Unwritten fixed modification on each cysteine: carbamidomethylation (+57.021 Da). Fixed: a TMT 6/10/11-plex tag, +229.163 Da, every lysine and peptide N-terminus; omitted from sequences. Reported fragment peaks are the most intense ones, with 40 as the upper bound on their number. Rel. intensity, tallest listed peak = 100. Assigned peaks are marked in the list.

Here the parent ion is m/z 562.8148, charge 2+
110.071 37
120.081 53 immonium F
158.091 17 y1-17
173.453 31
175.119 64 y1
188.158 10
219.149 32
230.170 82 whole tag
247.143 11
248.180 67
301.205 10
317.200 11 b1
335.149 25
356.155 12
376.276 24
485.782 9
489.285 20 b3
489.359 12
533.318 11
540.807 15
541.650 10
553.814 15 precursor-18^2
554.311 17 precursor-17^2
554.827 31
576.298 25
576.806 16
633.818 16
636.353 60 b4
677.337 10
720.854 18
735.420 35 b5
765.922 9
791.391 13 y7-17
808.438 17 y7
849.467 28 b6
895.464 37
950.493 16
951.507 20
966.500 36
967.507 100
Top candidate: SATFVNTR
Estimated confidence: 0.90
Runners-up: SATFAVSGR, 0.10
Modified residues: only the fixed ones | Mass error: -3.4 ppm | Matched intensity: 40% | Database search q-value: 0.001 | Measured neutral mass: 1123.615 Da

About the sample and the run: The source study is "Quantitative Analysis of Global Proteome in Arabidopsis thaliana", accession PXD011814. This one is from Arabidopsis thaliana. The sample: material: seedling. The protease here was trypsin. MS/MS on Q Exactive, fragmentation by HCD.